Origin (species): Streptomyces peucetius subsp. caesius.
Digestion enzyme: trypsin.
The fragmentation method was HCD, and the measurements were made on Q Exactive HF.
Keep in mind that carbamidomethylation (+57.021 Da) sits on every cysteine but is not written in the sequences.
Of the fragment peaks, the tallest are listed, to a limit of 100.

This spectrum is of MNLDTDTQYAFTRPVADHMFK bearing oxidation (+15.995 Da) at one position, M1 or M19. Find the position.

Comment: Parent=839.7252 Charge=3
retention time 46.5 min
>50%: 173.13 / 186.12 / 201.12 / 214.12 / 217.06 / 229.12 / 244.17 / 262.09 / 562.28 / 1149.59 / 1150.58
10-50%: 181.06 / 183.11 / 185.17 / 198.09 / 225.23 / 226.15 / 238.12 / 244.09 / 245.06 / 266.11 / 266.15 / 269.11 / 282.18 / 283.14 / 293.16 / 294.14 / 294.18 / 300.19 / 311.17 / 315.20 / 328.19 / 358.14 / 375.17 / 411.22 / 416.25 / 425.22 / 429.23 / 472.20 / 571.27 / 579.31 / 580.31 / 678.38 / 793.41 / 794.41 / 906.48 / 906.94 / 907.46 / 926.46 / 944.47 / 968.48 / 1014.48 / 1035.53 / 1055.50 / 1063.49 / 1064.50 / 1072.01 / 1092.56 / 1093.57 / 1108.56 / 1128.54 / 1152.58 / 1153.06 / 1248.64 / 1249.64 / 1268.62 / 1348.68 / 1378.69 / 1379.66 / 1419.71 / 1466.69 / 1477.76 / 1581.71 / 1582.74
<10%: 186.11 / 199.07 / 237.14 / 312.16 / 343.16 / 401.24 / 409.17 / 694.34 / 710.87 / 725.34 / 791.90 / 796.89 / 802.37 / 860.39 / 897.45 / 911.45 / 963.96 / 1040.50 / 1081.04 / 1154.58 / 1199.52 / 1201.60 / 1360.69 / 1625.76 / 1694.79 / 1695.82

b2 at 262.09, b3 at 375.17 and y4 at 562.28: consistent with M1, not with M19. So it is M1: M[+15.9949]NLDTDTQYAFTRPVADHMFK.

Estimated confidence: 99%
Fragment annotation: 262.09 b2, 562.28 y4, 375.17 b3, 294.18 y2, 1072.01 y18++, 245.06 b2-NH3, 198.09 b2-CH4SO, 311.17 b3-CH4SO, 425.22 y3, 1014.48 y17++, 1063.49 y18-NH3++, 1128.54 y19++, 358.14 b3-NH3, 926.46 y8-H2O, 944.47 y8, 1348.68 y11, 1419.71 y12, 1201.60 y10, 791.90 y13++, 897.45 y15-H2O++, 963.96 y16++, 343.16 int NLD
Probable co-eluting peptide: TVVEVGGEIDVYTAPK (2+, m/z 838.94): 201.12 b2, 244.17 y2, 300.19 b3, 315.20 y3, 416.25 y4, 429.23 b4, 579.31 y5, 678.38 y6, 793.41 y7, 1035.53 y9, 1092.56 y10, 1149.59 y11